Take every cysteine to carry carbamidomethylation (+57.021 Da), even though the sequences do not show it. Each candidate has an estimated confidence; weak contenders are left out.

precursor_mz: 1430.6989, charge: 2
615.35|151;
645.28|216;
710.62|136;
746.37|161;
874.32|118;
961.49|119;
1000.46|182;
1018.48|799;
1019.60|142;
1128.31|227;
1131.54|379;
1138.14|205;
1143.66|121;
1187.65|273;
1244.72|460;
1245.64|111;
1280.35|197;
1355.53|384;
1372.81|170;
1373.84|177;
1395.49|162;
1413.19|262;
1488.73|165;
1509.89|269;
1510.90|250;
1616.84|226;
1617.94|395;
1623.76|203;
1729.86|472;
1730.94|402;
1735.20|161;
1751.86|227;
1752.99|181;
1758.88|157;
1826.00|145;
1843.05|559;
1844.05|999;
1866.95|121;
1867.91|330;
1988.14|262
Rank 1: SSQNAVLFFDEIHQIIGSGATGSDSGSK(+8.01)
Est. probability: 90%
Mods: a heavy SILAC label on K28; Molecular formula: C116[13C]6H190N32[15N]2O45; Mass error: +2.3 ppm; Intensity explained: 57%; Protein: ATP-dependent Clp protease ATP-binding subunit ClpL (clpL, Q99R88); Protein's organism: Staphylococcus aureus
Peak assignments: 645.28: y7, 746.37: y8, 874.32: y10, 961.49: y11, 1000.46: y12-H2O, 1018.48: y12, 1019.60: y12 iso1, 1131.54: y13, 1244.72: y14, 1245.64: y14 iso1, 1372.81: y15, 1373.84: y15 iso1, 1488.73: b13, 1509.89: y16, 1510.90: y16 iso1, 1616.84: b14, 1729.86: b15, 1730.94: b15 iso1, 1751.86: y18, 1752.99: y18 iso1, 1826.00: b16-NH3, 1843.05: b16, 1866.95: y19

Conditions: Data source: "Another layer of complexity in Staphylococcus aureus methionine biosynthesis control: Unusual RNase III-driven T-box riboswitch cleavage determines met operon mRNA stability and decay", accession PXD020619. Organism of origin: Staphylococcus aureus subsp. aureus str. Newman. The digestion used trypsin. Fragmentation was done with CID. The fragment scans are low resolution (about ±0.5 m/z).